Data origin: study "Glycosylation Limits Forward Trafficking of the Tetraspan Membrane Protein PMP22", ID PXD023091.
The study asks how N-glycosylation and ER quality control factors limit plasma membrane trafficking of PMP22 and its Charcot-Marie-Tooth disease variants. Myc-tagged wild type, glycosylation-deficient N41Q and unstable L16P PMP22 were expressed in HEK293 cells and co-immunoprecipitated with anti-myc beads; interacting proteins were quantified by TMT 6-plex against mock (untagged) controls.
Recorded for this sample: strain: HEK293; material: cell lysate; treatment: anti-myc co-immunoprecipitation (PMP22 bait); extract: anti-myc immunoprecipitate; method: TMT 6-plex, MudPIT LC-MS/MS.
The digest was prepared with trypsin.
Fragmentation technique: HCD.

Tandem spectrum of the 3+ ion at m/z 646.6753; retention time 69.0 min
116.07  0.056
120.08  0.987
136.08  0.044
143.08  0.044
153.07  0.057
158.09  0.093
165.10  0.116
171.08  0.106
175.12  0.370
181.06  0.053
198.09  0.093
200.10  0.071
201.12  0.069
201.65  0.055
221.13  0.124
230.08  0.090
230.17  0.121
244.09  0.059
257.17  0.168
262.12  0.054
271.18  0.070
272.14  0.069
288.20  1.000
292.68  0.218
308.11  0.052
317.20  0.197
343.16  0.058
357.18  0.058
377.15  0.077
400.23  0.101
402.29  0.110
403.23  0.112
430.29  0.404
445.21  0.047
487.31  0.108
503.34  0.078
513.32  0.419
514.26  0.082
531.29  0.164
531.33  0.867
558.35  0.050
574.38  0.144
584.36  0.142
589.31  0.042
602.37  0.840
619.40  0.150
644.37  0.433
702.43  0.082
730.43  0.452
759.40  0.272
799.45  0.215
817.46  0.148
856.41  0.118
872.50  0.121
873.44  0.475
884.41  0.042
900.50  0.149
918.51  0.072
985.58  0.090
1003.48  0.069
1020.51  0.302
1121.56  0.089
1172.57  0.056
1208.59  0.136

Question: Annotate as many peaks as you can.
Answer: 175.12: y1+ +R, 288.20: y2+ +L, 403.23: y3+ +D, 531.29: y4+ +Q, 644.37: y5+ +L, 759.40: y6+ +D, 873.44: y7+ +N, 1020.51: y8+ +F, 1121.56: y9+ +T, 1208.59: y10+ +S, 317.20: b1+ +(tmt)-S, 430.29: b2+ +I, 531.33: b3+ +T, 602.37: b4+ +A, 730.43: b5+ +Q, 817.46: b6+ +S, 918.51: b7+ +T, 158.09: y1-NH3+, 271.18: y2-NH3+, 514.26: y4-NH3+, 856.41: y7-NH3+, 1003.48: y8-NH3+, 513.32: b3-H2O+, 584.36: b4-H2O+, 799.45: b6-H2O+, 900.50: b7-H2O+, 402.29: a2+, 503.34: a3+, 574.38: a4+, 702.43: a5+, 200.10: internal-AQ, 230.08: internal-ND, 244.09: internal-QD, 262.12: internal-FN, 343.16: internal-NDL, 357.18: internal-DLQ, 377.15: internal-FND, 120.08: Imm-F, 230.17: intact tag

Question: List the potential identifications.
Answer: (tmt)-SITAQSTFNDLQDLR
Probability: 0.99
Not ruled out: n/a

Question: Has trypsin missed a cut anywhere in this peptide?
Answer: Missed sites: 0.

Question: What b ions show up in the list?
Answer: b1, b2, b3, b4, b5, b6 and b7.